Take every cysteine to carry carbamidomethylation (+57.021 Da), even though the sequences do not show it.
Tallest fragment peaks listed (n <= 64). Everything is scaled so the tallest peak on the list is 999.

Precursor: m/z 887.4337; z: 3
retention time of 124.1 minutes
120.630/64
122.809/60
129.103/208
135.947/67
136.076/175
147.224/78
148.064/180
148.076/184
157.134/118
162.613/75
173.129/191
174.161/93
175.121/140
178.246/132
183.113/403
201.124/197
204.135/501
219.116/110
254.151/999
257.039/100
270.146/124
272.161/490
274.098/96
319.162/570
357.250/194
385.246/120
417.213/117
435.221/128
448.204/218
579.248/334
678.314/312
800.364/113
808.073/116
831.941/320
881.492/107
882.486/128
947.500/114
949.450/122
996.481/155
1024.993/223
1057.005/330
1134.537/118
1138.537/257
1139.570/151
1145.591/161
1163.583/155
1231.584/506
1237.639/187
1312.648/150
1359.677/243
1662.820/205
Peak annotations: 129.103: y1-H2O; 136.076: immonium Y; 173.129: a2; 183.113: b2-H2O; 201.124: b2; 204.135: y2; 254.151: b3-H2O; 272.161: b3; 319.162: y3; 357.250: a4; 385.246: b4; 448.204: y4; 579.248: y5; 678.314: y6; 949.450: y16^2+; 1024.993: y19-CH4SO^2+; 1057.005: y19^2+; 1134.537: y10; 1138.537: y20^2+; 1231.584: y11; 1359.677: y12
Assignment: LSAIYGGTYM(+15.99)LDKPVDEIVMEN(+0.98)GK (secure)
Formula: C117H186N26O40S2; Precursor mass error: +1.2 ppm; Explained intensity: 63%; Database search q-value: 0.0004; Protein's organism: Caenorhabditis elegans; Precursor neutral mass: 2659.279 Da

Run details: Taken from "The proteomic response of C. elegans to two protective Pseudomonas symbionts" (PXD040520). The sample material stems from Caenorhabditis elegans. The study asks how two protective Pseudomonas isolates from the natural C. elegans microbiota change the host proteome. Wild-type worms were raised on peptone-free medium plates with lawns of P. lurida MYb11, P. fluorescens MYb115 or the control E. coli OP50, and were harvested as young adults, with four biological replicates per diet. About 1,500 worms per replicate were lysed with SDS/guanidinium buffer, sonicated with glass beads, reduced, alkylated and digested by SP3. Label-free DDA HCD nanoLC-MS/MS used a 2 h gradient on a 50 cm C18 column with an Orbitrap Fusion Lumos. Recorded for this sample: material: whole body; genotype: wild type; treatment: Escherichia coli OP50 (control); time: 12 h post L4 (young adult); medium: peptone-free medium plates. The enzyme used for digestion was trypsin. The instrument in this experiment was Orbitrap Fusion Lumos; ions were fragmented by HCD.